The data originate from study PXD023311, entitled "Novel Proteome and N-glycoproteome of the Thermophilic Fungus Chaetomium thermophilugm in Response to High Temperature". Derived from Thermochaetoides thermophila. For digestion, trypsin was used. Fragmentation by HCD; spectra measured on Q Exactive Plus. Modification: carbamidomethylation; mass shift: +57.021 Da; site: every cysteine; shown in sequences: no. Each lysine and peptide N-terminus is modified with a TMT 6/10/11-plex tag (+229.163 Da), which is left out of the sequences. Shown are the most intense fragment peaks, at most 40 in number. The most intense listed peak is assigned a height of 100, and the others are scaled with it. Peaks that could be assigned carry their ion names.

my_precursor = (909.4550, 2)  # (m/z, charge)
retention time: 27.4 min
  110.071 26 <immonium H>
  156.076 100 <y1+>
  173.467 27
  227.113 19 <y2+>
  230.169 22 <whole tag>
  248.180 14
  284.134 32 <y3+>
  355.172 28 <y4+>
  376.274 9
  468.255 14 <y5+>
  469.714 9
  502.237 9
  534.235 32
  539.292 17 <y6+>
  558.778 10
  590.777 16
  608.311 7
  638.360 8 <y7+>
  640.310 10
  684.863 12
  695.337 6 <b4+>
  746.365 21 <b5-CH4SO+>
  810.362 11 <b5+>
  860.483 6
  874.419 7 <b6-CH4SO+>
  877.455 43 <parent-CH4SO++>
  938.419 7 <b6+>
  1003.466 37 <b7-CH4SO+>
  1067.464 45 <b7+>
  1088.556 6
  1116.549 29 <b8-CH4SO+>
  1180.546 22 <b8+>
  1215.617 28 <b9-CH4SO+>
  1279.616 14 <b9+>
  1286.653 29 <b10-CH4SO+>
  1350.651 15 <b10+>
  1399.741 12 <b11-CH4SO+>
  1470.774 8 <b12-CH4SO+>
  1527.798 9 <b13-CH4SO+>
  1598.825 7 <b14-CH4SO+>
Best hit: M(+15.99)GFNDQEIVALAGAH
Conf.: 0.99
Alternative assignments: n/a
Mods: oxidation on M1 | Precursor mass error: -1.4 ppm | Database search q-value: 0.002 | Protein match: Peroxidase (CTHT_0054130, G0SBM7) | Neutral mass: 1816.895 Da | Termini: one end was not made by the enzyme | Order not fixed by the main ion series: M1-N4